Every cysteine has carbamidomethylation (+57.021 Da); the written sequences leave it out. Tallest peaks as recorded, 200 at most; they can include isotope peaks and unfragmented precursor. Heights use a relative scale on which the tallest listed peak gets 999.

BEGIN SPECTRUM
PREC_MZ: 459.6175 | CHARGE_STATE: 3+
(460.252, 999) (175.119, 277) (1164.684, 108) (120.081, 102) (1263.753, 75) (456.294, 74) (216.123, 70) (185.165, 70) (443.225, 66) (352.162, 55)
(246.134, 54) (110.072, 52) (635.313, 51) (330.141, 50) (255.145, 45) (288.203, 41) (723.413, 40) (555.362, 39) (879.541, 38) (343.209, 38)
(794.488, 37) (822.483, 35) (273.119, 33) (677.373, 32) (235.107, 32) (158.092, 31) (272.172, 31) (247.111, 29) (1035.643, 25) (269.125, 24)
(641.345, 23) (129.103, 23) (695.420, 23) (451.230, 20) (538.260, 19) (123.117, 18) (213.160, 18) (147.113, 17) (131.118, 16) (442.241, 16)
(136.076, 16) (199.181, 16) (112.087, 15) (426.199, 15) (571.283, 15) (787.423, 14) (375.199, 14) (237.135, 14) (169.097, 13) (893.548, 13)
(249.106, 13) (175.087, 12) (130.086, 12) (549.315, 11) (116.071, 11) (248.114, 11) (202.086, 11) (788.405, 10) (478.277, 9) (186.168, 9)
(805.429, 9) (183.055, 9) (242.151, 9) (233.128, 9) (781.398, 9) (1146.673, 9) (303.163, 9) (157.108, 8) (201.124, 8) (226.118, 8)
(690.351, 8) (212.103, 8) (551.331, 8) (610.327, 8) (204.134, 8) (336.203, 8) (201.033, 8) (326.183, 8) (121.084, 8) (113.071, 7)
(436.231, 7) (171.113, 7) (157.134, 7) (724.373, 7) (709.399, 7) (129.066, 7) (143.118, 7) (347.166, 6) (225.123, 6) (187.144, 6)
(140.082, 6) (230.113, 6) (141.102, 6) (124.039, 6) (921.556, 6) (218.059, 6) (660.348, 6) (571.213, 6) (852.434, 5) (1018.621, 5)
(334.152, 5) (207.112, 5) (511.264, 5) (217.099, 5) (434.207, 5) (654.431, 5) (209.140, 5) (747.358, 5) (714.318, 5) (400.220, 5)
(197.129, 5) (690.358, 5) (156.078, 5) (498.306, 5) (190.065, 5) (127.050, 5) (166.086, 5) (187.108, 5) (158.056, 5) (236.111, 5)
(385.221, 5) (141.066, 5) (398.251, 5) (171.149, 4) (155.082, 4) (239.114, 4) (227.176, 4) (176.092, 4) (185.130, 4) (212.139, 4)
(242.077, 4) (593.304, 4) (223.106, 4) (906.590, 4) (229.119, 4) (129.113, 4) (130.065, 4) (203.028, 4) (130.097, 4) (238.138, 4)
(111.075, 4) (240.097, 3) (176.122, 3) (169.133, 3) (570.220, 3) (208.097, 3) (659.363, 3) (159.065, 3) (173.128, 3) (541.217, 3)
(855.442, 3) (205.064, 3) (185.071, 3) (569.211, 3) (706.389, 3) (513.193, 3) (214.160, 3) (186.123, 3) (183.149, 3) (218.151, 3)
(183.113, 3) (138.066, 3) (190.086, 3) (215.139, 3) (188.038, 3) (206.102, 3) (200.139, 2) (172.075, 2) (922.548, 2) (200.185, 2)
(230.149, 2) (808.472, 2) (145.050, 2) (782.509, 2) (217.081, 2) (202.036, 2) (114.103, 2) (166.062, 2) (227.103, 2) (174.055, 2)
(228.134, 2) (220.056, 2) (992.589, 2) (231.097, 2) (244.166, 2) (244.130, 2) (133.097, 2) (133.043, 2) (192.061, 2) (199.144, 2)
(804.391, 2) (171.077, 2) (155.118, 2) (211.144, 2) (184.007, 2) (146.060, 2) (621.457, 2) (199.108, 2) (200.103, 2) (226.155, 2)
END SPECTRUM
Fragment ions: 175.119 = y1 | 272.172 = y2 | 343.209 = y3 | 456.294 = y4 | 555.362 = y5 | 654.431 = y6 | 879.541 = y9 | 1035.643 = y10 | 1164.684 = y11 | 1263.753 = y12 | 213.160 = b2 | 498.306 = b4 | 723.413 = b7 | 822.483 = b8 | 921.556 = b9 | 157.108 = y1-H2O | 158.092 = y1-NH3 | 255.145 = y2-NH3 | 326.183 = y3-NH3 | 1018.621 = y10-NH3 | 1146.673 = y11-H2O | 706.389 = b7-NH3 | 185.165 = a2 | 695.420 = a7 | 794.488 = a8 | 129.066 = internal AG | 141.102 = internal PA-CO | 157.134 = internal LA-CO | 169.097 = internal PA | 171.149 = internal VV-CO | 185.130 = internal LA | 199.144 = internal VV | 201.124 = internal VE-CO | 226.118 = internal PAG | 228.134 = internal AGV | 229.119 = internal VE | 385.221 = internal VER | 112.087 = imm. R-NH3 | 129.113 = imm. R | 176.122 = y1 M+1 | 186.168 = a2 M+1
Assignment: LVERPAGVVLAPR, probability 0.85 or LVERPGAVVLAPR, probability 0.05
The fragments do not clearly separate these candidates.
PTMs: none | Calculated mass: 1375.8300 Da | Mass error: +0.5 ppm | Intensity explained: 31% | Precursor neutral mass: 1375.831 Da

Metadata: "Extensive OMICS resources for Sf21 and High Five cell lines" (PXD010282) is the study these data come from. The study covers Spodoptera frugiperda and Trichoplusia ni. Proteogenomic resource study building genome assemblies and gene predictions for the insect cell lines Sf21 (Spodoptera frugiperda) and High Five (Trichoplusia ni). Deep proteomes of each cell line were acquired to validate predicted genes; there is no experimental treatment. Recorded for this sample: strain: Sf21; material: cells; extract: tryptic peptides, high pH reversed-phase prefractionated; method: MaxQuant Andromeda peak list, HCD FTMS. Cleaved with trypsin. The peak lists were processed by MaxQuant, which moves fragments of known charge to their 1+ m/z.